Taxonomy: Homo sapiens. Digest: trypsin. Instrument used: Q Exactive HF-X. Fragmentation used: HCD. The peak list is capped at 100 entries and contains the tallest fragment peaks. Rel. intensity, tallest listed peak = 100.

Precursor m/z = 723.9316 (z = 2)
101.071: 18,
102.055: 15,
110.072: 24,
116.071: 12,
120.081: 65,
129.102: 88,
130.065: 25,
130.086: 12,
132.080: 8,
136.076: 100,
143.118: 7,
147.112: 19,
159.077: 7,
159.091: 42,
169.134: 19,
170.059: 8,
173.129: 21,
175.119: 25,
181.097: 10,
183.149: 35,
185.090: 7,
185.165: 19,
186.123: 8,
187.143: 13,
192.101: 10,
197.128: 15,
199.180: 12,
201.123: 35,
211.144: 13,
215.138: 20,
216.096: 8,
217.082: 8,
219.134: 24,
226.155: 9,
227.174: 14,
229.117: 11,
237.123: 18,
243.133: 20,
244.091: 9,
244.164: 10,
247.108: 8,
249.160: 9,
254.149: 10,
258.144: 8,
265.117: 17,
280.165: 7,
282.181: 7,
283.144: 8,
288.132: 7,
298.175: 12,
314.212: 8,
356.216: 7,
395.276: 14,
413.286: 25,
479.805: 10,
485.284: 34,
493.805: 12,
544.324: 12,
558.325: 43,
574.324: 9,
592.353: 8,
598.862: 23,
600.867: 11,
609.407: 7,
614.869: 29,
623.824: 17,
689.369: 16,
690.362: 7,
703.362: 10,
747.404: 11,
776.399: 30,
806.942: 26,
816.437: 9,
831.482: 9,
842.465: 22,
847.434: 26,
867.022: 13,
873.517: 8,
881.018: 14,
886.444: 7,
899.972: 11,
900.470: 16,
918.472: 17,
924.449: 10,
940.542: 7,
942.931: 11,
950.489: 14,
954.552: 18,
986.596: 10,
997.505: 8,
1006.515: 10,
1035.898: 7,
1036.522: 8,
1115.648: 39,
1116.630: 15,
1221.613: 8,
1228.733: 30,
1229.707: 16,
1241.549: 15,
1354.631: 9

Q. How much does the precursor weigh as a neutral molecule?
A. It comes to 1445.849 Da, via (m/z − 1.00728) × 2.

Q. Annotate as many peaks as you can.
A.
mz,ion
219.134,y2
186.123,b2
413.286,b4
609.407,b6
873.517,b8
986.596,b9
493.805,b9 2+
1115.648,b10
558.325,b10 2+
1228.733,b11
614.869,b11 2+
201.123,y2-H2O
395.276,b4-H2O
280.165,internal PVT-H2O
298.175,internal PVT
356.216,internal LEL
574.324,internal PVTYL
703.362,internal PVTYLE
102.055,immonium E
136.076,immonium Y

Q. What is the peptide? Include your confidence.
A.
1) KGKVPVTYLELLS: confident, 99%